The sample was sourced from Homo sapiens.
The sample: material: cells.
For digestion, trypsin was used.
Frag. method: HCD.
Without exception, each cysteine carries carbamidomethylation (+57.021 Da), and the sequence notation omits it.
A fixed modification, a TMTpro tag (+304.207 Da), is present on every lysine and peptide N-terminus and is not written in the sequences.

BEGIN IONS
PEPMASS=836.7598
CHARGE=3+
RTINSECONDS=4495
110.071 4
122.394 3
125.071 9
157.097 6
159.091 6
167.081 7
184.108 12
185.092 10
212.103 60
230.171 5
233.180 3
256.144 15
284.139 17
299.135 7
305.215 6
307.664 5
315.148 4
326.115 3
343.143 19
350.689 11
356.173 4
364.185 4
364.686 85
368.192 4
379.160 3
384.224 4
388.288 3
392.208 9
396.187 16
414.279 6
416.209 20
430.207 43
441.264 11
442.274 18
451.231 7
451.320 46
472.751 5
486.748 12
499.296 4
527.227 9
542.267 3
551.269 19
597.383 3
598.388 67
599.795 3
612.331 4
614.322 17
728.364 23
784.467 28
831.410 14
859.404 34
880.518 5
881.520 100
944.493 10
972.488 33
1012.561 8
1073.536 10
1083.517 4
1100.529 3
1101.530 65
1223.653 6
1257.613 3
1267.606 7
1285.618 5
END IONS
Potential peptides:
  HGDNMLEPSPNMPWFK (0.99)
Modified residues: only the fixed ones; Calculated monoisotopic mass: 2507.2587 Da; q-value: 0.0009; Source protein: Elongation factor 1-alpha 2 (EEF1A2, Q05639); Organism: Homo sapiens; Cleavage: one end was not made by the enzyme; Order taken from the database: P10-N11
Peak annotations: [(451.32, "y1"), (598.39, "y2"), (784.47, "y3"), (881.52, "y4"), (441.26, "y4²⁺"), (1012.56, "y5"), (1223.65, "y7"), (612.33, "y7²⁺"), (442.27, "b1"), (499.30, "b2"), (614.32, "b3"), (307.66, "b3²⁺"), (728.36, "b4"), (364.69, "b4²⁺"), (859.40, "b5"), (430.21, "b5²⁺"), (972.49, "b6"), (486.75, "b6²⁺"), (1101.53, "b7"), (551.27, "b7²⁺"), (599.80, "b8²⁺"), (1285.62, "b9"), (384.22, "y3-NH3²⁺"), (356.17, "b4-NH3²⁺"), (1083.52, "b7-H2O"), (542.27, "b7-H2O²⁺"), (1267.61, "b9-H2O"), (414.28, "a1"), (831.41, "a5"), (944.49, "a6"), (1073.54, "a7"), (1257.61, "a9"), (157.10, "internal-PS-CO"), (167.08, "internal-PS-H2O"), (184.11, "internal-PN-CO"), (185.09, "internal-PS"), (212.10, "internal-PN"), (256.14, "internal-PW-CO"), (284.14, "internal-PW"), (299.14, "internal-SPN"), (343.14, "internal-PNM"), (396.19, "internal-PSPN"), (527.23, "internal-PSPNM"), (110.07, "imm. H"), (159.09, "imm. W"), (305.22, "cleaved tag")]